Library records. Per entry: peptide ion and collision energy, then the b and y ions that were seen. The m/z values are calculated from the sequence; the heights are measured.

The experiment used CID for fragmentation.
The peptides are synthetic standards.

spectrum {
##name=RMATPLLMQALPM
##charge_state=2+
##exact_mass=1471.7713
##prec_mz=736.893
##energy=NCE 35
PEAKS
1323.728=8 b12, 1226.675=9999 b11, 1185.637=14 y11, 1114.600=453 y10, 1113.591=826 b10, 1042.554=325 b9, 1013.552=460 y9, 916.499=23 y8
914.495=685 b8, 803.415=55 y7, 783.455=782 b7, 690.331=322 y6, 670.370=221 b6, 662.367=1069 b12++, 613.841=5678 b11++, 559.291=289 y5
557.299=5927 b10++, 557.286=5927 b5, 521.780=398 b9++, 460.234=388 b4, 457.751=214 b8++, 431.232=48 y4, 392.231=50 b7++, 360.195=240 y3
359.186=79 b3, 288.149=17 b2, 247.111=3254 y2
}

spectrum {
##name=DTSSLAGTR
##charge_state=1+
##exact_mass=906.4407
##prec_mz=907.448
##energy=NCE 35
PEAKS
792.421=9999 y8, 733.336=72 b8, 691.373=290 y7, 632.289=38 b7, 604.341=195 y6, 575.267=174 b6, 517.309=192 y5, 504.230=76 b5
404.225=157 y4, 391.146=35 b4, 333.188=112 y3, 304.114=8 b3, 276.167=34 y2
}

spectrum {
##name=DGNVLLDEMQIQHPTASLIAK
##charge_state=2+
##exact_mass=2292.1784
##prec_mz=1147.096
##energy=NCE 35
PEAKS
1962.959=671 b18, 1908.026=624 y17, 1849.875=317 b17, 1794.942=1832 y16, 1762.843=838 b16, 1691.806=516 b15, 1681.858=3134 y15, 1590.758=195 b14
1566.831=3152 y14, 1493.705=6059 b13, 1437.788=2558 y13, 1356.646=951 b12, 1306.748=2235 y12, 1228.588=2810 b11, 1178.689=3776 y11, 1115.504=1825 b10
1089.583=8193 y20++, 1074.044=788 b20++, 1065.605=4585 y10, 1004.051=1456 y18++, 987.445=1395 b9, 981.983=453 b18++, 954.517=2978 y17++, 937.547=6933 y9
925.441=574 b17++, 897.975=1965 y16++, 856.405=910 b8, 846.406=249 b15++, 800.488=9999 y8, 783.919=956 y14++, 727.362=1014 b7, 719.398=123 y13++
703.435=652 y7, 612.335=668 b6, 602.387=742 y6, 533.306=18 y10++, 531.350=731 y5, 499.251=586 b5, 444.318=260 y4, 386.167=411 b4
331.234=194 y3
}

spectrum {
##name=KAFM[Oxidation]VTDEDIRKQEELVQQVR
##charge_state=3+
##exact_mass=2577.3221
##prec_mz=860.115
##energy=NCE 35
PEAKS
1884.977=1 y15, 1640.908=3 y13, 1525.881=13 y12, 1450.736=9 b12, 1322.641=30 b11, 1256.696=116 y10, 1225.621=540 y20++, 1202.612=182 b20++
1190.102=502 y19++, 1166.540=67 b10, 1128.601=151 y9, 1116.568=488 y18++, 1089.049=41 b18++, 1053.456=2160 b9, 1043.050=1012 y17++, 1025.020=76 b17++
1000.542=202 y8, 993.516=1506 y16++, 975.485=113 b16++, 942.992=487 y15++, 938.429=87 b8, 918.943=96 b15++, 885.479=1369 y14++, 871.500=241 y7
854.422=8 b14++, 820.958=557 y13++, 809.386=475 b7, 789.901=158 b13++, 763.444=9999 y12++, 742.457=256 y6, 725.872=172 b12++, 706.902=209 y11++
694.359=110 b6, 661.824=49 b11++, 629.373=178 y5, 593.312=104 b5, 530.305=178 y4, 527.232=18 b9++, 494.243=46 b4, 436.253=7 y7++
405.197=10 b7++, 402.246=46 y3, 347.208=33 b3, 315.190=3 y5++, 297.159=12 b5++, 274.187=29 y2
}

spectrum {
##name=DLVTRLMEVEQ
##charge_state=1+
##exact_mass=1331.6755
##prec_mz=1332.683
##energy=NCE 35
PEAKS
1217.656=9999 y10, 1186.614=5117 b10, 1104.572=294 y9, 1057.571=651 b9, 1005.503=233 y8, 958.503=2187 b8, 904.456=213 y7, 829.460=328 b7
748.355=45 y6, 698.420=142 b6, 635.271=47 y5, 585.336=370 b5, 504.230=15 y4, 429.234=28 b4, 375.187=2 y3
}

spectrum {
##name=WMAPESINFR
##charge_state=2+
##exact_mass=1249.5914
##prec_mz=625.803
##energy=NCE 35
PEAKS
1076.487=91 b9, 1064.519=261 y9, 933.479=7489 y8, 929.419=50 b8, 862.442=9999 y7, 815.376=209 b7, 765.389=350 y6, 702.292=111 b6
636.346=538 y5, 615.260=195 b5, 549.314=308 y4, 532.763=77 y9++, 486.217=66 b4, 467.243=3603 y8++, 436.230=1010 y3, 431.725=1150 y7++
389.164=3969 b3, 383.198=131 y6++, 322.187=164 y2, 318.127=3303 b2
}

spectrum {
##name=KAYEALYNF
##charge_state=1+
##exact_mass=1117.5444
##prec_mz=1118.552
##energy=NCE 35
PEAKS
990.457=101 y8, 953.473=4865 b8, 919.420=594 y7, 839.430=9999 b7, 756.356=174 y6, 676.366=5043 b6, 627.314=97 y5, 563.282=1307 b5
556.277=118 y4, 492.245=1175 b4, 443.193=236 y3, 363.203=335 b3
}

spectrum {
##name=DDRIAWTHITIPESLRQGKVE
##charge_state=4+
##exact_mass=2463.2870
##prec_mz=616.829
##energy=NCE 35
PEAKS
1548.781=7 b13, 1469.832=5 y13, 1356.748=93 y12, 1322.685=226 b11, 1255.700=45 y11, 1209.601=165 b10, 1175.137=9 y20++, 1159.124=8 b20++
1142.616=1960 y10, 1117.624=10 y19++, 1109.590=230 b19++, 1108.553=113 b9, 1045.564=231 y9, 1045.542=231 b18++, 1039.573=36 y18++, 995.469=1618 b8
953.003=95 b16++, 947.513=20 y16++, 916.521=657 y8, 874.952=188 b15++, 858.410=3183 b7, 854.473=194 y15++, 829.489=163 y7, 818.410=403 b14++
803.949=927 y14++, 774.894=1672 b13++, 773.085=2995 b20+++, 757.363=1290 b6, 745.418=359 y19+++, 735.420=8583 y13++, 716.405=483 y6, 710.373=395 b12++
697.364=875 b18+++, 693.385=522 y18+++, 678.878=9999 y12++, 678.357=302 b17+++, 661.846=1847 b11++, 655.690=336 y17+++, 635.671=160 b16+++, 632.011=261 y16+++
628.354=1682 y11++, 605.304=4145 b10++, 583.637=2240 b15+++, 571.812=8886 y10++, 569.984=928 y15+++, 554.780=3872 b9++, 545.942=389 b14+++, 536.302=3913 y14+++
523.285=165 y9++, 516.932=107 b13+++, 500.246=307 b4, 498.238=6850 b8++, 490.616=965 y13+++, 473.917=36 b12+++, 458.764=2215 y8++, 441.567=396 b11+++
432.245=406 y4, 429.709=156 b7++, 419.238=144 y11+++, 415.248=71 y7++, 403.872=37 b10+++, 387.162=240 b3, 381.544=107 y10+++, 379.185=55 b6++
375.224=161 y3, 370.189=113 b9+++, 358.706=94 y6++, 349.193=29 y9+++, 332.495=76 b8+++, 306.179=15 y8+++, 286.145=46 b5++, 277.168=50 y7+++
250.627=17 b4++, 247.129=895 y2, 239.473=128 y6+++, 231.061=66 b2, 194.085=10 b3++, 188.116=54 y3++
}

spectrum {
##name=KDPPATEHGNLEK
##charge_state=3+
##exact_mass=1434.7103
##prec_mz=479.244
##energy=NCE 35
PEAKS
1095.543=54 y10, 1047.485=94 b10, 998.490=36 y9, 933.442=6 b9, 927.453=48 y8, 876.421=13 b8, 826.405=52 y7, 739.362=231 b7
697.363=272 y6, 654.315=1965 y12++, 645.310=1033 b12++, 610.320=101 b6, 596.801=9999 y11++, 560.304=579 y5, 548.275=470 y10++, 524.246=260 b10++
509.272=104 b5, 503.282=76 y4, 499.749=27 y9++, 464.230=175 y8++, 438.714=216 b8++, 413.706=89 y7++, 389.239=49 y3, 370.185=15 b7++
349.185=513 y6++, 341.182=52 b3, 305.663=25 b6++, 276.155=29 y2, 255.140=11 b5++, 252.145=4 y4++, 244.129=516 b2, 219.621=28 b4++
195.123=13 y3++, 171.095=8 b3++, 147.113=130 y1, 138.581=2 y2++
}

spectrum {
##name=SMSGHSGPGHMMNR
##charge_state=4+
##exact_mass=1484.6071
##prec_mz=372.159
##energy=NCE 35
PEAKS
842.376=1 y7, 798.320=2 b9, 745.323=1 y6, 688.302=1 y5, 656.255=1 b13++, 644.246=1 b7, 634.275=5 y12++, 599.234=1 b12++
590.759=6 y11++, 587.224=2 b6, 562.248=9 y10++, 551.243=92 y4, 500.192=5 b5, 493.718=201 y9++, 466.866=575 y13+++, 450.202=156 y8++
437.839=5 b13+++, 423.185=9999 y12+++, 421.692=49 y7++, 420.202=82 y3, 399.825=12 b12+++, 394.175=141 y11+++, 375.168=65 y10+++, 373.165=2 y6++
363.133=868 b4, 356.145=94 b11+++, 344.655=27 y5++, 329.481=22 y9+++, 322.626=9 b7++, 312.464=29 b10+++, 294.116=35 b6++, 289.162=18 y2
281.464=9 y7+++, 276.125=50 y4++, 250.600=17 b5++, 249.113=3 y6+++, 230.105=2 y5+++, 219.080=406 b2, 175.119=10 y1, 145.085=5 y2++
}